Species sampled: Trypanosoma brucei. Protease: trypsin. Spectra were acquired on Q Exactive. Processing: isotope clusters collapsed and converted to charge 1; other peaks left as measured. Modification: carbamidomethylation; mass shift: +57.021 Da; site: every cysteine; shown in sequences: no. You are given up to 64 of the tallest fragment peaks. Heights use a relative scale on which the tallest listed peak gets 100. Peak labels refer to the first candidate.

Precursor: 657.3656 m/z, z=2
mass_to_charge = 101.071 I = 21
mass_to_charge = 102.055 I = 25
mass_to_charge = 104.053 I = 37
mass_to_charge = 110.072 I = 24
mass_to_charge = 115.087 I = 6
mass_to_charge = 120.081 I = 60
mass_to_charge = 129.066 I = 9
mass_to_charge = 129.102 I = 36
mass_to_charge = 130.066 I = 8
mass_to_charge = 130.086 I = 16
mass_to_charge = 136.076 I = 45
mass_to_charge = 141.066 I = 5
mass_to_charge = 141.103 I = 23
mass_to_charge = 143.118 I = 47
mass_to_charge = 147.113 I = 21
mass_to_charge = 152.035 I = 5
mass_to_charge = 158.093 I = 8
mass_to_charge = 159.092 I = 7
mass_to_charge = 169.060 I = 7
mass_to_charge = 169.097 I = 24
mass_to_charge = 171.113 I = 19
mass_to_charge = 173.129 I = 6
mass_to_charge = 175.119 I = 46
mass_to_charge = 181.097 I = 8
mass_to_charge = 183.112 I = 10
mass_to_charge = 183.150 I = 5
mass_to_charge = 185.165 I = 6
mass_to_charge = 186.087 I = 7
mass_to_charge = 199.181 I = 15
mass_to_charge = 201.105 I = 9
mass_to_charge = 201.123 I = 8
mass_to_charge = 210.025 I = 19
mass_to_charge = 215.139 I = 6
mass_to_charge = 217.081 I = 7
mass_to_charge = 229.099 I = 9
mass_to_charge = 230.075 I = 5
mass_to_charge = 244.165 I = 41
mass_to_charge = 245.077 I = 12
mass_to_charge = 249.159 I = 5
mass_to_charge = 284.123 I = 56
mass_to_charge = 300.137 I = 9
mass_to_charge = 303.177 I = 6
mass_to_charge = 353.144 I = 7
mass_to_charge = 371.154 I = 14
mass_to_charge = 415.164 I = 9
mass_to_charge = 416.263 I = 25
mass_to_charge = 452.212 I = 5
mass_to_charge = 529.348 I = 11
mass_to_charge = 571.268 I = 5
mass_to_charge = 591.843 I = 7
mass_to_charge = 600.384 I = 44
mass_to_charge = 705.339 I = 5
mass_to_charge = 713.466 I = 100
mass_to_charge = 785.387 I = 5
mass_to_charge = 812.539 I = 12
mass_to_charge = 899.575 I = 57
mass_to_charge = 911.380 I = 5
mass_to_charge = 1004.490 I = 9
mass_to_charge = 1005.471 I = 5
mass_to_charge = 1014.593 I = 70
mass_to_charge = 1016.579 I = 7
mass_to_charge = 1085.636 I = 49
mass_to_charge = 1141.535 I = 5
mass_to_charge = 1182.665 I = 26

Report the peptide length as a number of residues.
A total of 12 residues.

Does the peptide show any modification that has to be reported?
No modifications to list.

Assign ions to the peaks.
101.071 immonium Q; 104.053 immonium M; 141.103 internal PA-CO; 158.093 y1-NH3; 169.097 internal PA; 175.119 y1; 201.105 a2; 229.099 b2; 284.123 internal PAD; 300.137 b3; 303.177 y2; 371.154 internal PADS; 415.164 b4; 416.263 y3; 529.348 y4; 591.843 y11^2; 600.384 y5; 713.466 y6; 785.387 b8; 812.539 y7; 899.575 y8; 1014.593 y9; 1085.636 y10; 1182.665 y11

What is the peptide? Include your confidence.
MPADSVIALIQR [almost certain, 99%]

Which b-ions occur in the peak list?
b2, b3, b4 and b8.

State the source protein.
Dual specificity protein phosphatase, putative (30M24.145, Q586S8), residues 266 to 277.

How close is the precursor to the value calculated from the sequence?
Calculated m/z 657.3659 implies an error of -0.5 ppm.